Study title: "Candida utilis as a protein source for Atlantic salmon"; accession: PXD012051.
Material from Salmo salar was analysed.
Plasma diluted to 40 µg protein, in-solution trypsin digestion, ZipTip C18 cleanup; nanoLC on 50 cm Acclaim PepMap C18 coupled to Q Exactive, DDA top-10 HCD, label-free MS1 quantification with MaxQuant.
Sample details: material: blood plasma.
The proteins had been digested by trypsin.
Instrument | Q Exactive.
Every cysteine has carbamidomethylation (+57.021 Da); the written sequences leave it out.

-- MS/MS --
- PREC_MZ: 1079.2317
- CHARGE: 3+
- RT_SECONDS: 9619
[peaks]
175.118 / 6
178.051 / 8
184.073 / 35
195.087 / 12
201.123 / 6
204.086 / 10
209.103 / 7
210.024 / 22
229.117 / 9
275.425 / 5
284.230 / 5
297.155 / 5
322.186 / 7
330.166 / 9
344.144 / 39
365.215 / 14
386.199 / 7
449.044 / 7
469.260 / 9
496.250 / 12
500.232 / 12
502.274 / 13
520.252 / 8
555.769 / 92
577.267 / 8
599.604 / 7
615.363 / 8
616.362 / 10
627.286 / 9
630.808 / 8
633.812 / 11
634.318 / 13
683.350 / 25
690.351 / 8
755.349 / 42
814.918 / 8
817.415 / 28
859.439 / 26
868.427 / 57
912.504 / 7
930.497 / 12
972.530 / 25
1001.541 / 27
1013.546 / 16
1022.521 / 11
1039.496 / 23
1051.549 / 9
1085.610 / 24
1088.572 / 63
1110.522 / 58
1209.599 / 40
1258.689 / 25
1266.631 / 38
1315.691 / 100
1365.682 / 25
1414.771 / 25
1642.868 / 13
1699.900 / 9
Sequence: HGSTIMGAIGNAVGVIDDLVGGLSALSDLHAFK - confident, 99%
Mods: none; Molecular formula: C142H231N39O45S; Calculated mass: 3234.6707 Da; Error: +0.8 ppm; Bonds covered: 21 of 32; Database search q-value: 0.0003; From protein: Hemoglobin subunit alpha-like (LOC106601078, A0A1S3R7W5)
Matched peaks: 365.215 is y_3 | 502.274 is y_4 | 615.363 is y_5 | 817.415 is y_7 | 930.497 is y_8 | 1001.541 is y_9 | 1088.572 is y_10 | 1258.689 is y_12 | 1315.691 is y_13 | 1414.771 is y_14 | 1642.868 is y_16 | 195.087 is b_2 | 496.250 is b_5 | 627.286 is b_6 | 755.349 is b_8 | 868.427 is b_9 | 1039.496 is b_11 | 520.252 is b_11^2 | 1110.522 is b_12 | 555.769 is b_12^2 | 1209.599 is b_13 | 1266.631 is b_14 | 633.812 is b_14^2 | 1365.682 is b_15 | 683.350 is b_15^2 | 912.504 is y_8-H2O | 201.123 is int LS | 209.103 is int HA | 229.117 is int ID | 322.186 is int LHA | 344.144 is int IDD | 634.318 is b_14^2 iso1